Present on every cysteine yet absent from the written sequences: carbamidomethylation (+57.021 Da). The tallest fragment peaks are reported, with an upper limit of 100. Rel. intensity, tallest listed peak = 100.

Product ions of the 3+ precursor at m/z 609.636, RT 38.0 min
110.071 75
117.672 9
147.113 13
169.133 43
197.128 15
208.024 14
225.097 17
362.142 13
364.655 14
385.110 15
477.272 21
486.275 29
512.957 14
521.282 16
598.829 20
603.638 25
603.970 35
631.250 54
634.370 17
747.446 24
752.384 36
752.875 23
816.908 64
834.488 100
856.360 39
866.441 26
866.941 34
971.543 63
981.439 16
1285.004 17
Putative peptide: HSEYNPQHSLLAQFR
Estimated confidence: near certain, 99%
PTMs: none
Elemental formula: C81H119N25O24
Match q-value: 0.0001
Fragment annotation: 110.071 (Imm-H) | 225.097 (b2) | 364.655 (b6²⁺) | 477.272 (y8-H2O²⁺) | 486.275 (y8²⁺) | 521.282 (y4) | 598.829 (y10²⁺) | 603.638 (prec-H2O³⁺) | 603.970 (prec-NH3³⁺) | 631.250 (b5) | 634.370 (y5) | 747.446 (y6) | 834.488 (y7) | 856.360 (b7) | 971.543 (y8)

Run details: Derived from Homo sapiens. Conditions of this sample: strain: HAP1; material: cells; genotype: ADO knockout, transfected with JUNB-FLAG plasmid; health: chronic myelogenous leukemia derived cell line; treatment: non-targeting control siRNA; dose: 25 nM siRNA; medium: IMDM; extract: JUNB-FLAG immunoprecipitation (Flag-Trap), Arg-C digest. Peptides were fragmented with HCD and the spectra were recorded on Orbitrap Eclipse.